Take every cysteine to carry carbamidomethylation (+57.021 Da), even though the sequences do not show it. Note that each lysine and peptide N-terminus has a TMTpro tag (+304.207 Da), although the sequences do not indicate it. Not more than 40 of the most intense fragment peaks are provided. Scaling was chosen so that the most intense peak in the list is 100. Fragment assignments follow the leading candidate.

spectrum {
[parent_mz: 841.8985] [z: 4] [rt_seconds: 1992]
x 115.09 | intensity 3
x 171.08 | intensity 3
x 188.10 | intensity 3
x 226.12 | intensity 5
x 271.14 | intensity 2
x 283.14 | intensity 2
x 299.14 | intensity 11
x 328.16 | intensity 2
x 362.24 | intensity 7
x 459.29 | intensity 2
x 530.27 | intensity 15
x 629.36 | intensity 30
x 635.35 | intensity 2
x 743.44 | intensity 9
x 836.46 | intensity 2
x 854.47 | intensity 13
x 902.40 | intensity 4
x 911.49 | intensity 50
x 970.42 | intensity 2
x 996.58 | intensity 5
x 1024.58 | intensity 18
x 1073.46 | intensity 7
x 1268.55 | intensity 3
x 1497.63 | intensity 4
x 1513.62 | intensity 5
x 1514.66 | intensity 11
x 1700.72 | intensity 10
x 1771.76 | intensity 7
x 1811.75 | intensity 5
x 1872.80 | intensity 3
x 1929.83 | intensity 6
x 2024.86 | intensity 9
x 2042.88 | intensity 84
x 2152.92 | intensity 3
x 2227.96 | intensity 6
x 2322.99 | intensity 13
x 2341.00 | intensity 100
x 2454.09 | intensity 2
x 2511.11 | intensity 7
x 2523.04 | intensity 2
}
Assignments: 171.08 internal-P(+15.99)G; 226.12 internal-PQ; 283.14 internal-GPQ; 299.14 internal-P(+15.99)GQ; 328.16 y3-NH3; 362.24 b1; 459.29 b2; 530.27 y5; 629.36 b4; 836.46 b6-H2O; 854.47 b6; 902.40 y9; 911.49 b7; 996.58 a8; 1024.58 b8; 1073.46 y11; 1497.63 y15-NH3; 1514.66 y15; 1700.72 y17; 1771.76 y18; 1872.80 y19; 1929.83 y20; 2024.86 y21-H2O; 2042.88 y21; 2152.92 y22-H2O; 2227.96 y23; 2322.99 y24-H2O; 2341.00 y24; 2454.09 y25; 2511.11 y26
Match: GPP(+15.99)GPQGLP(+15.99)GQP(+15.99)GTAGEP(+15.99)GRDGNP(+15.99)GSDGQP(+15.99)GR, leaning, 75%
Precursor neutral mass: 3363.565 Da

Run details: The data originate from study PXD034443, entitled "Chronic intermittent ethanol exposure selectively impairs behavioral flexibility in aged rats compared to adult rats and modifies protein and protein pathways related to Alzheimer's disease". Organism: Rattus norvegicus. Protein cleavage by trypsin. What were the spectra measured on? Q Exactive HF.